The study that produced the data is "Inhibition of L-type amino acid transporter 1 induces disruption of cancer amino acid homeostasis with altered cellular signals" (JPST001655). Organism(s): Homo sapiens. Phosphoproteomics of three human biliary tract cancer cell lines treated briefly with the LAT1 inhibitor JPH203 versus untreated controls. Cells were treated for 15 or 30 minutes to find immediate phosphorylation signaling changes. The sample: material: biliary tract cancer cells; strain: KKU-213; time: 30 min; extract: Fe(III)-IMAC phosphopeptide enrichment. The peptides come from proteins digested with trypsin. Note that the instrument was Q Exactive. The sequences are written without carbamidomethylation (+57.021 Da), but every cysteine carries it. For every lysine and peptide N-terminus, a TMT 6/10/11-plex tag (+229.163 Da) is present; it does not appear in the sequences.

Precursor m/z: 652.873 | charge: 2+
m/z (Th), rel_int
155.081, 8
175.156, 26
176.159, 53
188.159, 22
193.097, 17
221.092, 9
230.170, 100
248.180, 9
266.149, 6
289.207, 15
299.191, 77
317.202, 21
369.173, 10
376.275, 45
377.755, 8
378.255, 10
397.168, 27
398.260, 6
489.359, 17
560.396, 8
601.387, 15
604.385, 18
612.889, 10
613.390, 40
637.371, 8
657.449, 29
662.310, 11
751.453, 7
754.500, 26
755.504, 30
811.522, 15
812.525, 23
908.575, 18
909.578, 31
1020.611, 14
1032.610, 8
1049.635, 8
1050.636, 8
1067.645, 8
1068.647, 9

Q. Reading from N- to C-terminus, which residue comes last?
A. Lysine (K)

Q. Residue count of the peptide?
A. 8 amino acid residues.

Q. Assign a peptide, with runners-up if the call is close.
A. S(+79.97)PGPPALK (99%)

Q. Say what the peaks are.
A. {"376.275": "y1", "489.359": "y2", "560.396": "y3", "657.449": "y4", "754.500": "y5", "377.755": "y5++", "811.522": "y6", "908.575": "y7", "397.168": "b1", "369.173": "a1", "266.149": "PPA internal", "230.170": "cleaved tag"}

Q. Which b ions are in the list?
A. b1.

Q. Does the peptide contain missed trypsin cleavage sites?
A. There are none.

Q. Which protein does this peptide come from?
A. Interferon regulatory factor 2-binding protein 1 (IRF2BP1, Q8IU81), residues 66 to 73.